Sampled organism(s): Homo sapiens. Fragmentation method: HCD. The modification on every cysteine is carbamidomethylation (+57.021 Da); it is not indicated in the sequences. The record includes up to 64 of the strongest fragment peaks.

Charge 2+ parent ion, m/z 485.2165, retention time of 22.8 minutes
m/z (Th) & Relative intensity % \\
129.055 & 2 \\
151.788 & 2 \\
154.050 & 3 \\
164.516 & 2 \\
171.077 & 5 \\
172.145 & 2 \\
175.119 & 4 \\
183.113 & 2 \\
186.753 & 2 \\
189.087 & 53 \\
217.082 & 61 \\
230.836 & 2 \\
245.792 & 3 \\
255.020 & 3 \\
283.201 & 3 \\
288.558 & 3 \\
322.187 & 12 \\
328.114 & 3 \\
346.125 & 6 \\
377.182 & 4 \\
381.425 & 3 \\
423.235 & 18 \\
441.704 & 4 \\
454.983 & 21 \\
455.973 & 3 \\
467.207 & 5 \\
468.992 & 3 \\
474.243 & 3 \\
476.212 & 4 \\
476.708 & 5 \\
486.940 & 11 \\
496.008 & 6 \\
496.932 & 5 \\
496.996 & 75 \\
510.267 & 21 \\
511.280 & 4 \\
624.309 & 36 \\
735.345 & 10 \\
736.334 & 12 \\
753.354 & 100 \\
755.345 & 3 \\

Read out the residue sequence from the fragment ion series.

The precursor has m/z 485.2165 and charge 2+, which gives a neutral mass of 968.418 Da.

We read the y series from the C-terminus, starting from water plus a proton (19.018):
y1 175.119: +156.101 = R
y2 322.187: +147.068 = F
y3 423.235: +101.048 = T
y4 510.267: +87.032 = S
y5 624.309: +114.042 = N
y6 753.354: +129.045 = E
MH+ exceeds the last y ion by 216.07, corresponding to perhaps D + T, or E + S (order unknown)

The b series is read from the N-terminus and starts from a proton (1.007):
b2 217.082: +216.075 = perhaps D + T, or E + S (order unknown)
b3 346.125: +129.043 = E

Combined: {216.075}ENSTFR. These steps give only the mass of each gap.

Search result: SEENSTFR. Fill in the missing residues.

216.075 Da is SE, whose residues add up to 216.075.
Peptide mass: 968.420 Da (calculated).

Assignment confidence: 99%
Assigned peaks:
175.119 y1
189.087 a2
217.082 b2
322.187 y2
328.114 b3-H2O
346.125 b3
377.182 y6(2+)
423.235 y3
441.704 y7(2+)
476.212 precursor-H2O(2+)
476.708 precursor-NH3(2+)
510.267 y4
624.309 y5
735.345 y6-H2O
736.334 y6-NH3
753.354 y6